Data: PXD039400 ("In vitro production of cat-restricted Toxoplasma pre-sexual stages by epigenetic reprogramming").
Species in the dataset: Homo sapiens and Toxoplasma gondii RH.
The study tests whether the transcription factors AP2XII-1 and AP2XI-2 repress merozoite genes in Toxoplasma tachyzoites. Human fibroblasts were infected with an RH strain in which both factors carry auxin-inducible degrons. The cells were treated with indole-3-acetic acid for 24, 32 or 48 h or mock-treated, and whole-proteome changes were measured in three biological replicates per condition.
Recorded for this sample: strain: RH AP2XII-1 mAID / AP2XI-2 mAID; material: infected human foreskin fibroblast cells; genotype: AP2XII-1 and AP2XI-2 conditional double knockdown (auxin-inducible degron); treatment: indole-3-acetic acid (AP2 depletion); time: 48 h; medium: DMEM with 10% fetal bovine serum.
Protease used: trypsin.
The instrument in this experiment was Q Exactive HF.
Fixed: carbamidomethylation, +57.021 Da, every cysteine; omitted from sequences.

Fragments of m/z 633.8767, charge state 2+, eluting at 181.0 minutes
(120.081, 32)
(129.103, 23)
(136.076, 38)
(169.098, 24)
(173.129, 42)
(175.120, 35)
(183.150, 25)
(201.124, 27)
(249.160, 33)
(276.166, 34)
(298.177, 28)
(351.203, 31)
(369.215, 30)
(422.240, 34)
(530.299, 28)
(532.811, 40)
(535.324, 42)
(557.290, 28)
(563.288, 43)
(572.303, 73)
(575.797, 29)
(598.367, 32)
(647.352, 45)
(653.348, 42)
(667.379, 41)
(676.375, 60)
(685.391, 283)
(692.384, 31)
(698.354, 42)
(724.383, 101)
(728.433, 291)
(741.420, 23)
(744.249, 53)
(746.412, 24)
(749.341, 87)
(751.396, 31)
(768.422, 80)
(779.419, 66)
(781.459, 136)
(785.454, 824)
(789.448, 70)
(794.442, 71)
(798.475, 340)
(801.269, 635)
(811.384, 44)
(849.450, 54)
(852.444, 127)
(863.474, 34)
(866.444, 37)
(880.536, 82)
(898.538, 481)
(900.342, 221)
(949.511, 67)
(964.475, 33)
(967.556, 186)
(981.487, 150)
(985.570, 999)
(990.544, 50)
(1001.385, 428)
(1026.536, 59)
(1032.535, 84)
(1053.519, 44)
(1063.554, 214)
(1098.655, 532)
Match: APLSLGPLLETR - 99%
Modifications: none
Formula: C57H99N15O17
Error: +3.6 ppm
Backbone bonds with an ion: 7 of 11
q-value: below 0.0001
Taxon: Toxoplasma gondii
Measured neutral mass: 1265.739 Da
Residues the ladder does not order: A1-P2, P7-E10
Ions assigned:
(120.081, 32) = ?
(129.103, 23) = ?
(136.076, 38) = ?
(169.098, 24) = b_2
(173.129, 42) = int LS-CO
(175.120, 35) = y_1
(183.150, 25) = ?
(201.124, 27) = int LS
(249.160, 33) = ?
(276.166, 34) = y_2
(298.177, 28) = int PLS
(351.203, 31) = b_4-H2O
(369.215, 30) = b_4
(422.240, 34) = ?
(530.299, 28) = ?
(532.811, 40) = ?
(535.324, 42) = ?
(557.290, 28) = ?
(563.288, 43) = ?
(572.303, 73) = ?
(575.797, 29) = ?
(598.367, 32) = ?
(647.352, 45) = ?
(653.348, 42) = ?
(667.379, 41) = ?
(676.375, 60) = ?
(685.391, 283) = ?
(692.384, 31) = ?
(698.354, 42) = ?
(724.383, 101) = ?
(728.433, 291) = y_6
(741.420, 23) = ?
(744.249, 53) = ?
(746.412, 24) = ?
(749.341, 87) = ?
(751.396, 31) = ?
(768.422, 80) = y_7-NH3
(779.419, 66) = ?
(781.459, 136) = ?
(785.454, 824) = y_7
(789.448, 70) = ?
(794.442, 71) = ?
(798.475, 340) = ?
(801.269, 635) = ?
(811.384, 44) = ?
(849.450, 54) = ?
(852.444, 127) = ?
(863.474, 34) = ?
(866.444, 37) = ?
(880.536, 82) = y_8-H2O
(898.538, 481) = y_8
(900.342, 221) = ?
(949.511, 67) = ?
(964.475, 33) = ?
(967.556, 186) = y_9-H2O
(981.487, 150) = ?
(985.570, 999) = y_9
(990.544, 50) = ?
(1001.385, 428) = ?
(1026.536, 59) = ?
(1032.535, 84) = ?
(1053.519, 44) = ?
(1063.554, 214) = ?
(1098.655, 532) = y_10